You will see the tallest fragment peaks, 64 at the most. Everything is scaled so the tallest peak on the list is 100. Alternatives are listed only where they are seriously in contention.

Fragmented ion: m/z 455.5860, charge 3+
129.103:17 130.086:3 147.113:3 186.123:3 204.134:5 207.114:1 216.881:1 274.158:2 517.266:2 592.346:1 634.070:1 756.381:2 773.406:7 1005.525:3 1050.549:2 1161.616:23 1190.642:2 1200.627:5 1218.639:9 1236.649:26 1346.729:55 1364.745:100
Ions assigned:
147.113,y1 +K
204.134,y2 +G
592.346,y5 +PYK
274.158,b4++
773.406,b6 +PE
517.266,b8++ +PY
1161.616,b9 +K
1218.639,b10 +G
129.103,y1-H2O
130.086,y1-NH3
186.123,y2-H2O
756.381,b6-NH3
1200.627,b10-H2O
207.114,a2
1190.642,a10
1364.745,prec
Proposed sequence: AYRRPEPYKGK (confidence 99%)
Formula: C62H97N19O16
Calculated mass: 1363.7361 Da
Precursor mass error: +0.1 ppm
Share of listed intensity explained: 68%
Backbone bonds with an ion: 5 of 10
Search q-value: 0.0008
Taxon: Escherichia coli

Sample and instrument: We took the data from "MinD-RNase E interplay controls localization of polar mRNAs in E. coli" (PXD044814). The sample was obtained from Escherichia coli. The sample: strain: chi1488 (minicell-producing); material: minicells (cell poles); extract: anti-GFP pull-down of MS2-GFP-bound RNA, on-bead tryptic digest. The sample was digested using trypsin. The peptides were measured on Q Exactive Plus. The peak lists were processed by MaxQuant, which moves fragments of known charge to their 1+ m/z.